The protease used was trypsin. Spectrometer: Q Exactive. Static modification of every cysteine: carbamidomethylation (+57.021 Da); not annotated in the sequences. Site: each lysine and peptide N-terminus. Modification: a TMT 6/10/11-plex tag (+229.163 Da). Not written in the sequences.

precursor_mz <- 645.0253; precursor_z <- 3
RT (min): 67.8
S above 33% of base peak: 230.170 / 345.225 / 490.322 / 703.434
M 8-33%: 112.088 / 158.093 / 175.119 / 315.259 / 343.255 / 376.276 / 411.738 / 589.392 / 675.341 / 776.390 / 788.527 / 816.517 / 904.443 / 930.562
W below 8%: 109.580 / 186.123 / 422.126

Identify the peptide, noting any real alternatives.
LFVGGLNVQTTNDGLR
Probability correct: 99%

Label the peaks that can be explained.
112.09: R-NH3 immonium
158.09: y1-NH3
175.12: y1
230.17: tag ion
315.26: a1
343.26: b1
345.23: y3
490.32: b2
589.39: b3
675.34: y6
703.43: b5
776.39: y7
788.53: a6
816.52: b6
904.44: y8
930.56: b7

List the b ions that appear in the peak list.
b1, b2, b3, b5, b6 and b7.

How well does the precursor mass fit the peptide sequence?
Calculated m/z 645.0283 implies an error of -4.7 ppm.

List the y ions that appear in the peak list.
y1, y3, y6, y7 and y8.

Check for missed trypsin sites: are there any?
The peptide contains none.